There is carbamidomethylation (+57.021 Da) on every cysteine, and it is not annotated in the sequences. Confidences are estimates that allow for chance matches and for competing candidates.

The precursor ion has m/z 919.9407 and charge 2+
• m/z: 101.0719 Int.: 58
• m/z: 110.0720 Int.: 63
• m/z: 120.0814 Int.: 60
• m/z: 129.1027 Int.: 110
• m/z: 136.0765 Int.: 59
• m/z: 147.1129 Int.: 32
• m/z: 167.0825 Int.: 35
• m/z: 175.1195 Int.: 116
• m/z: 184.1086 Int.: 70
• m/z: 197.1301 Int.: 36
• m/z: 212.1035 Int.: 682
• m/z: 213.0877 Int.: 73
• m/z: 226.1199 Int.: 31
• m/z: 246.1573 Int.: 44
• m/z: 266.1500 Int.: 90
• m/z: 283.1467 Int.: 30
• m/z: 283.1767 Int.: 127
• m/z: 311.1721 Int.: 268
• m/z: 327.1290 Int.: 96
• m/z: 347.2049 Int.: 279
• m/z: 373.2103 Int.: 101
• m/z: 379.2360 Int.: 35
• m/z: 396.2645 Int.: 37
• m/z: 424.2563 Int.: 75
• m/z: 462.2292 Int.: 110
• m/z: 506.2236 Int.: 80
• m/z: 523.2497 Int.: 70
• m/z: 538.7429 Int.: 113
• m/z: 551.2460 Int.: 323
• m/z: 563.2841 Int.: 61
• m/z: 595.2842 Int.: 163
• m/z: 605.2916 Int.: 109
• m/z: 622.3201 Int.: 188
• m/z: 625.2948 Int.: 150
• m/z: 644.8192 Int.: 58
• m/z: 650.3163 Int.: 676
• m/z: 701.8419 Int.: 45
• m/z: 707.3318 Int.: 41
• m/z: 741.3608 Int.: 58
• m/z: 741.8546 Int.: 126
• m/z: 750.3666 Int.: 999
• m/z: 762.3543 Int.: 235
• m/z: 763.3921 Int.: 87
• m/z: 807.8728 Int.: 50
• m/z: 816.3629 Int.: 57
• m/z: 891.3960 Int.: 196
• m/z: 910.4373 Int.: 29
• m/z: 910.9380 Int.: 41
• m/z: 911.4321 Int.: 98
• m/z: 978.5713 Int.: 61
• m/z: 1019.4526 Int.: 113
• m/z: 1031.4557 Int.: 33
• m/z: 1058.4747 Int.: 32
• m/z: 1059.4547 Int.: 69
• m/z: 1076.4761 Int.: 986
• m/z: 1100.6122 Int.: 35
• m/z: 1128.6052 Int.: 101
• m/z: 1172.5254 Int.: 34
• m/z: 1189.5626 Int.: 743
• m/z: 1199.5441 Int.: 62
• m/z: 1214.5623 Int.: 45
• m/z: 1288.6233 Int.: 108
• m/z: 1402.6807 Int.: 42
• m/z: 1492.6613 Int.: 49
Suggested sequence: (pyro)-QLDPNVIGQEHYDTAR (confident)
Mods: cyclisation to pyroglutamate on the N-terminus
Calculated monoisotopic mass: 1837.8595 Da
Precursor mass error: +4.0 ppm
Matched intensity: 85%
Cleavages seen: 14 of 15
Neutral mass: 1837.867 Da
Labelled peaks: imm Q 101.0719, imm H 110.0720, imm Y 136.0765, y(1) 175.1195, int PN-CO 184.1086, a(2) 197.1301, int PN 212.1035, int DP 213.0877, y(2) 246.1573, int PNV 311.1721, int DPN 327.1290, y(3) 347.2049, int PNVI 424.2563, y(4) 462.2292, a(5) 523.2497, y(9)++ 538.7429, b(5) 551.2460, y(10)++ 595.2842, a(6) 622.3201, y(5) 625.2948, y(11)++ 644.8192, b(6) 650.3163, y(12)++ 701.8419, y(13)-H2O++ 741.3608, y(13)-NH3++ 741.8546, y(13)++ 750.3666, y(6) 762.3543, b(7) 763.3921, y(14)++ 807.8728, y(7) 891.3960, p-H2O++ 910.9380, p-NH3++ 911.4321, y(8) 1019.4526, y(9)-H2O 1058.4747, y(9)-NH3 1059.4547, y(9) 1076.4761, y(10)-NH3 1172.5254, y(10) 1189.5626, y(11) 1288.6233, y(12) 1402.6807, b(13) 1492.6613

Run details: Proteins were proteolysed with trypsin. The fragmentation method was HCD, and the measurements were made on Q Exactive.